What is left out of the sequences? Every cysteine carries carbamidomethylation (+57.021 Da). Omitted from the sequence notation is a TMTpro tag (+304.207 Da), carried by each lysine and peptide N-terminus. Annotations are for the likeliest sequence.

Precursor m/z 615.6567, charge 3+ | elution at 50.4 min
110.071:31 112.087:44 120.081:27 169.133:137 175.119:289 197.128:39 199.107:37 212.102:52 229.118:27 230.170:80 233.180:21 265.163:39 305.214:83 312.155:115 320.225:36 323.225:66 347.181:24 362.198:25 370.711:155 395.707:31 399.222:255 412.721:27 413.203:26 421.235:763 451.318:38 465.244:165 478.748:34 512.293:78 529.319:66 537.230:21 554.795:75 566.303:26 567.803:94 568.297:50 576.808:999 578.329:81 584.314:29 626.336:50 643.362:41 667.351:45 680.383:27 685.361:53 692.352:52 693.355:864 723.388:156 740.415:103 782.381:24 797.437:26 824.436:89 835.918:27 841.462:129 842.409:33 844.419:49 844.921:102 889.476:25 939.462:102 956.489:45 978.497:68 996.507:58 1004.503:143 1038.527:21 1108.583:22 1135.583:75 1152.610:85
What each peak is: 175.119 is y1+, 529.319 is y4+, 265.163 is y4++, 643.362 is y5+, 740.415 is y6+, 370.711 is y6++, 841.462 is y7+, 421.235 is y7++, 956.489 is y8+, 478.748 is y8++, 1152.610 is y10+, 576.808 is y10++, 465.244 is b1+, 578.329 is b2+, 693.355 is b3+, 889.476 is b5+, 1004.503 is b6+, 512.293 is y4-NH3+, 626.336 is y5-NH3+, 723.388 is y6-NH3+, 362.198 is y6-NH3++, 824.436 is y7-NH3+, 412.721 is y7-NH3++, 939.462 is y8-NH3+, 1038.527 is y9-NH3+, 1135.583 is y10-NH3+, 567.803 is y10-H2O++, 568.297 is y10-NH3++, 169.133 is PV-CO internal, 197.128 is PV internal, 199.107 is TP internal, 212.102 is PN internal, 229.118 is LD internal, 312.155 is DPV internal, 413.203 is PVDT internal, 566.303 is PNPTR internal, 112.087 is immonium R-NH3, 305.214 is intact tag
Peptide call: CLDPVDTPNPTRR [99%]
Molecular formula: C71[13C]7H130N22[15N]2O25S
Mass error: -2.8 ppm
Bonds covered: 9 of 12
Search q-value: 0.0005
Protein's organism: Homo sapiens
Measured neutral mass: 1843.948 Da

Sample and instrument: Origin (species): Homo sapiens. Enzymatic digestion was performed using trypsin. Acquisition: HCD on Orbitrap Exploris 480.